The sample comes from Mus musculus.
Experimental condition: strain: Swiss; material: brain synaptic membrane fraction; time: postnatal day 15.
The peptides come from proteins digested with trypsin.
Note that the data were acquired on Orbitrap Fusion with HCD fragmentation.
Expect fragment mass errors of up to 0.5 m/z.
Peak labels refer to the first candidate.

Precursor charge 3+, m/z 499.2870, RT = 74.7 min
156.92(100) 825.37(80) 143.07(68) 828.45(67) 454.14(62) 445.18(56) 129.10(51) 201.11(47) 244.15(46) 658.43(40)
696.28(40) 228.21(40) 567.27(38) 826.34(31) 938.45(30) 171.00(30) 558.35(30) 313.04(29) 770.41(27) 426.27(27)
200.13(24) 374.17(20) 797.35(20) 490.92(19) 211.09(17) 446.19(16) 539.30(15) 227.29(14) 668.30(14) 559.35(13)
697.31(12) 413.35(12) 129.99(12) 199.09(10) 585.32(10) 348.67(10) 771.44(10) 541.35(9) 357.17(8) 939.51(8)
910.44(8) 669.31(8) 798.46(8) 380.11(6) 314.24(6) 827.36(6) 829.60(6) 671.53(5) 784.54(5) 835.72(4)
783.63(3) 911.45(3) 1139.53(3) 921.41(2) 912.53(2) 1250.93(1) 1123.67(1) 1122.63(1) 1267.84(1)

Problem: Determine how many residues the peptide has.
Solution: The peptide has 13 residues.

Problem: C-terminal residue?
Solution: The residue is asparagine (N).

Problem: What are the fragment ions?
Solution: 374.17 [y3 +KLN]; 445.18 [y4 +A]; 558.35 [y5 +L]; 671.53 [y6 +L]; 454.14 [b4]; 567.27 [b5 +L]; 696.28 [b6 +E]; 348.67 [b6++]; 825.37 [b7 +E]; 413.35 [b7++]; 938.45 [b8 +L]; 1122.63 [b10 +LA]; 357.17 [y3-NH3]; 541.35 [y5-NH3]; 211.09 [b2-NH3]; 921.41 [b8-NH3]; 200.13 [a2]; 426.27 [a4]; 539.30 [a5]; 446.19 [y4 iso1]; 559.35 [y5 iso1]; 697.31 [b6 iso1]; 826.34 [b7 iso1]; 939.51 [b8 iso1]

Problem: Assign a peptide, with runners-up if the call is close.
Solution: ARPELEELLAKLN
Probability: 99%

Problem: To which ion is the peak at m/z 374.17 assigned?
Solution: mz=374.17; ion=y3; description=the last 3 residues (KLN), charge 1+

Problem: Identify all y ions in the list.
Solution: y3, y4, y5 and y6.

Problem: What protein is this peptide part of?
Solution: Large ribosomal subunit protein mL48 (Mrpl48, Q8JZS9), residues 199 to 211.